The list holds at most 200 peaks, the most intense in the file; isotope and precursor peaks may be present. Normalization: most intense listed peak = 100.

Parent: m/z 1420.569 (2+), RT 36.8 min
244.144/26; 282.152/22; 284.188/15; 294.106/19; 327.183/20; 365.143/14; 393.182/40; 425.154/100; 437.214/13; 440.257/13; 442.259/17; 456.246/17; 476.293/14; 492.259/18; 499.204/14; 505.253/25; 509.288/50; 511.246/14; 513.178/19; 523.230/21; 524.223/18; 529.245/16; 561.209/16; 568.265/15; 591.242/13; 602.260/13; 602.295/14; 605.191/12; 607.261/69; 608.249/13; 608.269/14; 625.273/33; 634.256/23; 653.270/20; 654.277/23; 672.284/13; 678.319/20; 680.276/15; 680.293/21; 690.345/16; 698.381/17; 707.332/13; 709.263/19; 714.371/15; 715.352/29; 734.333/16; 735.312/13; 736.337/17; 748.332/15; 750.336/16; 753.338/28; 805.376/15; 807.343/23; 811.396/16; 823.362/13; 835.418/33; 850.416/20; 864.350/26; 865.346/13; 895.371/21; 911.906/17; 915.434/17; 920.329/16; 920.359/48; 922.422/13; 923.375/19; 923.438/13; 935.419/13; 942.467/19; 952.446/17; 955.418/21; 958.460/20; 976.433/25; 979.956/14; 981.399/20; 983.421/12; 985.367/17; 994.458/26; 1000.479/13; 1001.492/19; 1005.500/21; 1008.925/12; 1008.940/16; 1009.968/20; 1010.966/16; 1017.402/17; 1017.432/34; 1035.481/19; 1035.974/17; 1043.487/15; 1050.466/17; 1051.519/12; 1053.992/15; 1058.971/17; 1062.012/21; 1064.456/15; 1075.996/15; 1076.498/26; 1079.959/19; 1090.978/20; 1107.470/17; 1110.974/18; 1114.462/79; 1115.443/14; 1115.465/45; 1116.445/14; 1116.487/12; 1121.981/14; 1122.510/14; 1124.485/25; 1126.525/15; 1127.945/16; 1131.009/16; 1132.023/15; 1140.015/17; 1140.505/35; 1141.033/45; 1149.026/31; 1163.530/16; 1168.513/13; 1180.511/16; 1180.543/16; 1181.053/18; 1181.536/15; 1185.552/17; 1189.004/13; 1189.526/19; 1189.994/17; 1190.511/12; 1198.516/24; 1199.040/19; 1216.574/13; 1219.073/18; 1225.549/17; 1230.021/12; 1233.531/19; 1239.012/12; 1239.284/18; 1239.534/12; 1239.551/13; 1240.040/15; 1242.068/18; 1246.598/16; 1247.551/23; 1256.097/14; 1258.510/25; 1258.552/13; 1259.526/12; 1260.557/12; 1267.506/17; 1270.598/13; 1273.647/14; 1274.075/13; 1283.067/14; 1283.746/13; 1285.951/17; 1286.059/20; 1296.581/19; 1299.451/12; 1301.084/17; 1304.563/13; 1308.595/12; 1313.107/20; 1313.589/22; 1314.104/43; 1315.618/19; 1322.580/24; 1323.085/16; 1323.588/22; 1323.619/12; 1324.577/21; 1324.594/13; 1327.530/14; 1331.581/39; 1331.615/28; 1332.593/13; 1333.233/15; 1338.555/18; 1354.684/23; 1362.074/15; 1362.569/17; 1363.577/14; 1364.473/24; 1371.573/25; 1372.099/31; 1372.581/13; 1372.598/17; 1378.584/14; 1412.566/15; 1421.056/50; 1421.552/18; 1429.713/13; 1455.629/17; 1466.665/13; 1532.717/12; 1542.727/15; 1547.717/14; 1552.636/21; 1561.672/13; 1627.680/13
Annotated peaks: 365.14 = y3, 920.36 = y8, 1017.40 = y9, 1114.46 = y10, 1258.51 = y12, 425.15 = b3, 625.27 = b5, 753.34 = b6, 1327.53 = y13-H3PO4, 327.18 = b3-H3PO4, 440.26 = b4-H3PO4, 607.26 = b5-H2O, 608.25 = b5-NH3, 735.31 = b6-H2O, 958.46 = b9-H3PO4, 1627.68 = b16-H3PO4, 1058.97 = b21-H3PO4^2, 1124.49 = b22-H3PO4^2, 1189.00 = b23-H3PO4^2, 608.27 = b5-H2O M+1, 1115.47 = y10 M+1
First choice: S[Phospho]RTLSQSSESGTLS[Phospho]SGPPGHTMEVSC[Carbamidomethyl] with an M+1 precursor 20%; S[Phospho]RTLSQSSESGT[Phospho]LSSGPPGHTMEVSC[Carbamidomethyl] with an M+1 precursor 15%; S[Phospho]RTLSQSSES[Phospho]GTLSSGPPGHTMEVSC[Carbamidomethyl] with an M+1 precursor 10%; other 55%
The fragments leave the site open.
Precursor neutral mass: 2839.123 Da (M+1 peak)

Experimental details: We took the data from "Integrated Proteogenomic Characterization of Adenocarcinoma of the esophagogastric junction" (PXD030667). Organism: Homo sapiens. The protein sample was treated with trypsin for digestion. The peptides were measured on autoflex.